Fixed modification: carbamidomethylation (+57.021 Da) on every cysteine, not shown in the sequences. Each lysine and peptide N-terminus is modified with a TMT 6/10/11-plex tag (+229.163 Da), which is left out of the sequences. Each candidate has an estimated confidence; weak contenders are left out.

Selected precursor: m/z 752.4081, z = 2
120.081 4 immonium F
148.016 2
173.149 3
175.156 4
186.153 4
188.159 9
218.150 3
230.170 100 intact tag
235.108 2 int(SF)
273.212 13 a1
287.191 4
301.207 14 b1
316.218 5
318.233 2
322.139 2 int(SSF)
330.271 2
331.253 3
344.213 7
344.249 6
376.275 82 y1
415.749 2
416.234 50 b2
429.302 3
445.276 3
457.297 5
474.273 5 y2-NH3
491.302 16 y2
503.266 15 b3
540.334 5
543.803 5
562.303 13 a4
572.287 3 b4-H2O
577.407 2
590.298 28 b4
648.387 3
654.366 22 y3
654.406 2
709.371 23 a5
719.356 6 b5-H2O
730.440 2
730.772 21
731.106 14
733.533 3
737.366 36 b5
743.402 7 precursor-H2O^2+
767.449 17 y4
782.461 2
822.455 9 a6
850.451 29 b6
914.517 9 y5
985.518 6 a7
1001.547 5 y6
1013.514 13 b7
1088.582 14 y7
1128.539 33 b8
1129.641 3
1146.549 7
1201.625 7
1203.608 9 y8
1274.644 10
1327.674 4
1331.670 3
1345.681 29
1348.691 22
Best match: ADSSFLYDK
Confidence: confident, 99%
Chemical formula: C63[13C]8H108N12[15N]2O21
Error: -0.4 ppm
Backbone bonds with an ion: 8 of 8
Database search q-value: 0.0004
Observed mass: 1502.802 Da
Order not shown by the fragments: none

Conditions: Protein digestion was performed with trypsin. Instrument used: Orbitrap Fusion Lumos.